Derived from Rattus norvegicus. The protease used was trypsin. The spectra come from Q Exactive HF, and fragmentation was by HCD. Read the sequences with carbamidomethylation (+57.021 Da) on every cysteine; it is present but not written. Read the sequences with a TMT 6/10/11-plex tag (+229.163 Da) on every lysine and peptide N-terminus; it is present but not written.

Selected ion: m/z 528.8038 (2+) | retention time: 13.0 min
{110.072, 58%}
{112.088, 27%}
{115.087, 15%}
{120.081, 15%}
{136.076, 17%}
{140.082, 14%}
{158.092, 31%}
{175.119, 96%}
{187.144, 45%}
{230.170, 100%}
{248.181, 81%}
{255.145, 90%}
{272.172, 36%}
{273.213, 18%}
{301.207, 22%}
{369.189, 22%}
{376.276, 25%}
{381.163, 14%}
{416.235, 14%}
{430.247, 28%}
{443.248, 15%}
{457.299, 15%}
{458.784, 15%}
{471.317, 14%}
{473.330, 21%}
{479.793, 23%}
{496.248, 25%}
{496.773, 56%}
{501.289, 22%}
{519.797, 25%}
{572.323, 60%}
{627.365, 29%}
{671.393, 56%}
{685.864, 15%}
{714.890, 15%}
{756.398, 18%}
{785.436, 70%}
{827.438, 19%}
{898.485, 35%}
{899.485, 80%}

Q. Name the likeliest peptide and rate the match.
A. AEAAVNPR
Reliability: 99%

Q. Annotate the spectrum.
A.
112.09: imm R-NH3
158.09: y1-NH3
175.12: y1
230.17: intact tag
255.15: y2-NH3
272.17: y2
273.21: a1
301.21: b1
369.19: y3-NH3
430.25: b2
501.29: b3
519.80: p-H2O²⁺
572.32: b4
671.39: b5
756.40: y7
785.44: b6

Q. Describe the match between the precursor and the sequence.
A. Compared with the calculated m/z (528.8036), the error amounts to +0.4 ppm.